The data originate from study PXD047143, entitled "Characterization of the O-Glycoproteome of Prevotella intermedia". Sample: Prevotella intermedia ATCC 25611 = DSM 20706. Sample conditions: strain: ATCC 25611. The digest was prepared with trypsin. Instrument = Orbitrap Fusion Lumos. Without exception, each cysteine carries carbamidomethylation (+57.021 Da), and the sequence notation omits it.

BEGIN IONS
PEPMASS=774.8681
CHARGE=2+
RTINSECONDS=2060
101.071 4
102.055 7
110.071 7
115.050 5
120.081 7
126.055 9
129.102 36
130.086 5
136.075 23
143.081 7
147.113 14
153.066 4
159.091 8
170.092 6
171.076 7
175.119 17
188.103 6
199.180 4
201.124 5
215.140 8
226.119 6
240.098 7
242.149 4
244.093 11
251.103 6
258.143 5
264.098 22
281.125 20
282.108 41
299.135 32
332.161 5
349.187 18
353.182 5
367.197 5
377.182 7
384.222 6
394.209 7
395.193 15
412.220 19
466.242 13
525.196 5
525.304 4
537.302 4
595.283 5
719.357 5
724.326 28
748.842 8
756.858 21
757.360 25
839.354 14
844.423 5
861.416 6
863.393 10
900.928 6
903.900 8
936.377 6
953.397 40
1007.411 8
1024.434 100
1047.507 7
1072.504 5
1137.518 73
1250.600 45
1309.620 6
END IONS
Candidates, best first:
- [Acetyl]-QQLLANDEEYQR | 75%
Precursor neutral mass: 1547.722 Da
Identified fragments: {"101.071": "immonium Q", "102.055": "immonium E", "136.075": "immonium Y", "143.081": "a1", "171.076": "b1", "175.119": "y1", "242.149": "int. QL", "281.125": "b2-18", "282.108": "b2-17", "299.135": "b2", "384.222": "a3", "394.209": "b3-18", "395.193": "b3-17", "412.220": "b3", "466.242": "y3", "525.304": "b4", "595.283": "y4", "724.326": "y5", "839.354": "y6", "936.377": "y7-17", "953.397": "y7", "1007.411": "y8-17", "1024.434": "y8", "1137.518": "y9", "1250.600": "y10"}